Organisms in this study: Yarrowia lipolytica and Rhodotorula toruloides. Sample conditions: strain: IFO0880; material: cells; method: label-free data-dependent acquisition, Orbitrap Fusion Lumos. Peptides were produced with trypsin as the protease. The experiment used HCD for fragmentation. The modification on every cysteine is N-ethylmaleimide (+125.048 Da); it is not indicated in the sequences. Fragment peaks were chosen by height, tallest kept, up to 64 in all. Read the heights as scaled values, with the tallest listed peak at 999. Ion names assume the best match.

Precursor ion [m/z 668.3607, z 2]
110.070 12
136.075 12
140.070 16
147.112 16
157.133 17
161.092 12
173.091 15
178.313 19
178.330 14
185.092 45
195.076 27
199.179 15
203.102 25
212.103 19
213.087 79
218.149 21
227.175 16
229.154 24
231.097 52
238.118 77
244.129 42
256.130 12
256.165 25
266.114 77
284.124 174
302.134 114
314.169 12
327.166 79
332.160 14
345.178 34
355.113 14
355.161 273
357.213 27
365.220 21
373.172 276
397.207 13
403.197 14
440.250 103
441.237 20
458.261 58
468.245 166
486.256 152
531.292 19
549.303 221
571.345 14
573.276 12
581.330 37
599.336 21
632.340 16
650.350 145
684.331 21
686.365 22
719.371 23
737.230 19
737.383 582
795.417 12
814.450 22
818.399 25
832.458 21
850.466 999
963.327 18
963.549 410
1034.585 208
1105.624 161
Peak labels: 147.112 is y1 +K, 218.149 is y2 +A, 365.220 is y3 +F, 549.303 is y5 +PS, 650.350 is y6 +T, 737.383 is y7 +S, 850.466 is y8 +I, 963.549 is y9 +I, 1034.585 is y10 +A, 1105.624 is y11 +A, 231.097 is b2 +ET, 302.134 is b3 +A, 373.172 is b4 +A, 486.256 is b5 +I, 599.336 is b6 +I, 686.365 is b7 +S, 531.292 is y5-18, 632.340 is y6-18, 719.371 is y7-18, 832.458 is y8-18, 213.087 is b2-18, 284.124 is b3-18, 355.161 is b4-18, 468.245 is b5-18, 581.330 is b6-18, 203.102 is a2, 345.178 is a4, 458.261 is a5, 571.345 is a6, 173.091 is int TA, 185.092 is int PS, 199.179 is int II-28, 227.175 is int II, 244.129 is int TAA, 256.165 is int AAI, 332.160 is int PSF, 357.213 is int TAAI, 403.197 is int PSFA
Candidate peptides: {"ETAAIISTPSFAK": "99%"}
Modifications: none | Calculated monoisotopic mass: 1334.7082 Da | Matched intensity: 87% | Bond coverage: 10 of 12 | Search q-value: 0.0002 | Observed mass: 1334.707 Da